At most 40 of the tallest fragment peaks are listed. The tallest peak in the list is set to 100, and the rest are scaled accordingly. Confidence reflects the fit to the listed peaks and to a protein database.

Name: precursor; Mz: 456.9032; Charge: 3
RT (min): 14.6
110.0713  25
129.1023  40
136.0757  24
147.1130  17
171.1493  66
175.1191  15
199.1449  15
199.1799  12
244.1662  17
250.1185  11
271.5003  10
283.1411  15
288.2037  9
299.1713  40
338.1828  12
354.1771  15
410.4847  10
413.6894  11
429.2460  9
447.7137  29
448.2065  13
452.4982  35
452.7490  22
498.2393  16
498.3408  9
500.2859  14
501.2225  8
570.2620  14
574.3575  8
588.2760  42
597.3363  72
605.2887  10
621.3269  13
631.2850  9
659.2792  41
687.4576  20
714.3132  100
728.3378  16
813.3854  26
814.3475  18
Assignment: GTHYEALPANAPK (secure, 99%)
Modified residues: none
Elemental formula: C61H93N17O19
Precursor mass error: +3.2 ppm
Matched intensity: 37%
Taxon: Cellulophaga lytica
Peaks accounted for:
110.0713  25 (immonium H)
129.1023  40 (y1-H2O)
136.0757  24 (immonium Y)
147.1130  17 (y1)
171.1493  66 (?)
175.1191  15 (?)
199.1449  15 (?)
199.1799  12 (?)
244.1662  17 (y2)
250.1185  11 (?)
271.5003  10 (?)
283.1411  15 (internal PAN)
288.2037  9 (?)
299.1713  40 (y6(2+))
338.1828  12 (?)
354.1771  15 (internal PANA)
410.4847  10 (?)
413.6894  11 (?)
429.2460  9 (y4)
447.7137  29 (?)
448.2065  13 (?)
452.4982  35 (?)
452.7490  22 (?)
498.2393  16 (?)
498.3408  9 (?)
500.2859  14 (y5)
501.2225  8 (?)
570.2620  14 (?)
574.3575  8 (?)
588.2760  42 (?)
597.3363  72 (y6)
605.2887  10 (?)
621.3269  13 (?)
631.2850  9 (a6)
659.2792  41 (b6)
687.4576  20 (?)
714.3132  100 (?)
728.3378  16 (?)
813.3854  26 (?)
814.3475  18 (?)

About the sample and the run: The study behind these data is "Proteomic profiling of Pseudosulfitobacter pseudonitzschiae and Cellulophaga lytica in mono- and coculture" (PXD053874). The study covers Cellulophaga lytica and Pseudosulfitobacter pseudonitzschiae. Sample details: material: cells from agar colonies; medium: RMAR agar (1.2% agar). The peptides result from digestion with trypsin. Spectra from Orbitrap Exploris 480, fragmentation method HCD.